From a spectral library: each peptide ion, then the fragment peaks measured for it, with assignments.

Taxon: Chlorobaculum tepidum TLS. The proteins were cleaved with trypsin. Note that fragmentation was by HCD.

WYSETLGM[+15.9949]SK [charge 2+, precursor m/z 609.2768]
(187.09,0.10)|(187.11,0.28)|(187.14,0.08)|(199.18,0.10)|(202.12,0.10)|(212.14,0.11)|(227.17,0.09)|(228.13,0.09)|
(234.15,0.16) [y2]|(240.14,0.17)|(242.15,0.10)|(244.16,0.08)|(248.11,0.11)|(249.16,0.17)|(250.12,0.20)|(258.14,0.33)|
(260.11,0.21)|(276.16,0.51)|(277.12,0.25)|(277.13,0.19)|(288.21,0.09)|(289.15,0.13)|(305.13,0.84)|(317.18,0.12) [y3-CH4SO]|
(318.13,0.13) [internal-SET]|(322.16,0.97) [a2]|(327.92,0.08)|(333.12,0.23)|(334.18,0.34)|(350.15,0.11) [b2]|(355.07,0.21)|(374.20,0.26) [y4-CH4SO]|
(388.65,0.09)|(402.15,0.12)|(423.22,1.00)|(435.23,0.10)|(438.20,0.45) [y4]|(444.26,0.10)|(463.22,0.19)|(484.25,0.09)|
(487.29,0.14) [y5-CH4SO]|(527.72,0.10)|(551.29,0.20) [y5]|(553.24,0.11)|(588.34,0.27) [y6-CH4SO]|(604.24,0.08)|(636.31,0.23)|(652.33,0.31) [y6]|
(667.81,0.10)|(699.37,0.10)|(700.31,0.16)|(799.37,0.13)|(804.41,0.86) [y8-CH4SO]|(850.40,0.09) [y8-H2O]|(868.41,0.96) [y8]|(879.46,0.21)|
(913.41,0.10)|(943.46,0.26)|(966.42,0.14)|(967.48,0.16) [y9-CH4SO]|(984.46,0.12)|(1002.01,0.16)|(1002.13,0.11)|(1031.47,0.18) [y9]
Certainty: 0.99

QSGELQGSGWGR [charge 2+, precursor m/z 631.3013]
(187.07,0.48) [internal-GE]|(194.23,0.09)|(198.09,0.18) [b2-H2O]|(198.11,0.09)|(216.10,0.15) [b2]|(218.44,0.08)|(232.14,0.18) [y2]|(243.37,0.07)|
(264.08,0.07)|(274.10,0.10) [internal-SGE]|(374.17,0.10)|(380.74,0.09)|(384.15,0.17) [b4-H2O]|(385.14,0.29) [b4-NH3]|(418.22,0.12) [y3]|(475.24,0.16) [y4]|
(492.25,0.09)|(562.27,0.17) [y5]|(613.25,0.11)|(619.29,1.00) [y6]|(622.29,0.76) [precursor-H2O^2]|(730.33,0.15) [y7-NH3]|(747.35,0.53) [y7]|(829.11,0.11)|
(860.43,0.35) [y8]|(1001.76,0.13)|(1046.50,0.47) [y10]|(1133.54,0.19) [y11]|(1134.52,0.17)
Certainty: 0.99